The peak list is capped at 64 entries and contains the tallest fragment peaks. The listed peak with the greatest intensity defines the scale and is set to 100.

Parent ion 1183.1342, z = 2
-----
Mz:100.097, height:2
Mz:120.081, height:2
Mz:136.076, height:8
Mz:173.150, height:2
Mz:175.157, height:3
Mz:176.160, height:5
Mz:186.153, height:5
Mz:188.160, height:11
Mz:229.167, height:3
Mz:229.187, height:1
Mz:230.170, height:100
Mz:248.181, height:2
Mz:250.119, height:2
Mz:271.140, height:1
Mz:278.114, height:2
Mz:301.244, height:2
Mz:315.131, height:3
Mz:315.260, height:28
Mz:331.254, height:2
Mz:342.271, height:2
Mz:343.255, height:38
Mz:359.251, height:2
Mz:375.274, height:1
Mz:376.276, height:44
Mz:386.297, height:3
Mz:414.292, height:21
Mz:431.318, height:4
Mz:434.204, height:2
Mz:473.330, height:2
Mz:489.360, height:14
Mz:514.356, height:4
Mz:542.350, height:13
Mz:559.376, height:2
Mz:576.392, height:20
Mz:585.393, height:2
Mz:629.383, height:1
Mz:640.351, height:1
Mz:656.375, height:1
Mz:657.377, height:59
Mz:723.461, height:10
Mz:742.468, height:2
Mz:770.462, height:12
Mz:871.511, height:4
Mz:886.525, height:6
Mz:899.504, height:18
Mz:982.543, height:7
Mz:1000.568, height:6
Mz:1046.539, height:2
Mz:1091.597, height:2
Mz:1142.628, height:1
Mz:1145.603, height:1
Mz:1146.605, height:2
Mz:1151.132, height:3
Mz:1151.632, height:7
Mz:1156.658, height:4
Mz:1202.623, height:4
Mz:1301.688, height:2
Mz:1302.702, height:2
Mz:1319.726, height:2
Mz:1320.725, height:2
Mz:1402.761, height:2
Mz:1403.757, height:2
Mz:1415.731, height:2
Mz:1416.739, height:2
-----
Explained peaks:
m/z 120.08: immonium F
m/z 136.08: immonium Y
m/z 230.17: cleaved tag
m/z 250.12: int(NY-CO)
m/z 271.14: int(GVN)
m/z 278.11: int(NY)
m/z 315.13: int(AQD)
m/z 315.26: a_1
m/z 343.26: b_1
m/z 359.25: y_1-NH3
m/z 376.28: y_1
m/z 386.30: a_2
m/z 414.29: b_2
m/z 434.20: int(YGVN)
m/z 489.36: y_2
m/z 514.36: a_3
m/z 542.35: b_3
m/z 576.39: y_3
m/z 629.38: a_4
m/z 640.35: b_4-NH3
m/z 657.38: b_4
m/z 723.46: y_4
m/z 742.47: a_5
m/z 770.46: b_5
m/z 871.51: a_6
m/z 886.53: y_5
m/z 899.50: b_6
m/z 982.54: b_7-CH4SO
m/z 1000.57: y_6
m/z 1046.54: b_7
m/z 1145.60: b_8-CH4SO
m/z 1146.61: b_8-CH4SO 13C
m/z 1151.13: parent-CH4SO++
m/z 1151.63: parent-CH4SO++ 13C
m/z 1156.66: y_8
m/z 1202.62: b_9-CH4SO
m/z 1301.69: b_10-CH4SO
m/z 1302.70: y_9-NH3
m/z 1319.73: y_9
m/z 1320.73: y_9 13C
m/z 1402.76: y_10-CH4SO
m/z 1403.76: y_10-CH4SO 13C
m/z 1415.73: b_11-CH4SO
m/z 1416.74: b_11-CH4SO 13C
Leading candidate: (+229.16)-IAQDLEM(+15.99)YGVNYFSIK(+229.16)
Probability correct: 0.99
Other candidates: nothing close
Modifications: a TMT 6/10/11-plex tag on the N-terminus, oxidation on M7 and a TMT 6/10/11-plex tag on K16 | Formula: C103[13C]8H171N21[15N]2O31S | Theoretical neutral mass: 2364.2441 Da | Error: +4.1 ppm | Intensity explained: 89% | Bonds covered: 14 of 15 | Organism: Mus musculus | Precursor neutral mass: 2364.254 Da | Order not shown by the fragments: G9-V10

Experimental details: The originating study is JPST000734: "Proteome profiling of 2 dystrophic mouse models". Species of origin: Mus musculus. Experimental condition: strain: C57BL/6 background; material: tibialis anterior muscle; health: mixed: healthy and Duchenne muscular dystrophy models; multiplexed genotypes: wild type, mdx, mdx52 (3 mice each); fraction: IEF fraction 42. Protease: trypsin. Instrument: Q Exactive, HCD.